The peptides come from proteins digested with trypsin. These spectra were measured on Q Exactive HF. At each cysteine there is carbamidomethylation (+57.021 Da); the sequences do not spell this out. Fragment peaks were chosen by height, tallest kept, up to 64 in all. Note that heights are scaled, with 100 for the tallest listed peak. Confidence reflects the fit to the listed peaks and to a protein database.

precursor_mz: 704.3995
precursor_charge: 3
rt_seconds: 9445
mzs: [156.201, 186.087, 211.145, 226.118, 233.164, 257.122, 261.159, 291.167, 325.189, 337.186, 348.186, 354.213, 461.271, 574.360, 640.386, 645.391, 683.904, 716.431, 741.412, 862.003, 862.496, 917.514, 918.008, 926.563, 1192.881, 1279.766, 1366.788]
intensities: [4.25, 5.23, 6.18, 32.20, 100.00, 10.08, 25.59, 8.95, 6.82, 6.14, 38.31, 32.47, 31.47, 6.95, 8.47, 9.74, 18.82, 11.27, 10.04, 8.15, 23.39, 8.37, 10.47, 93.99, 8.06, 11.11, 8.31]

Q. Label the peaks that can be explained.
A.
291.167	y3
348.186	y4
461.271	y5
574.360	y6
645.391	y7
716.431	y8
926.563	y10
1279.766	y13
640.386	y13^2
1366.788	y14
683.904	y14^2
741.412	y15^2
862.003	y18^2
261.159	b2
917.514	y19-NH3^2
233.164	a2
186.087	int. QG
211.145	int. PL
226.118	int. PQ
257.122	int. QGA
354.213	int. PQK
918.008	y19-NH3^2 iso1

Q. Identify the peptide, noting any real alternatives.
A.
  FLQGAIDSPQKPLAAIIGGSK, near certain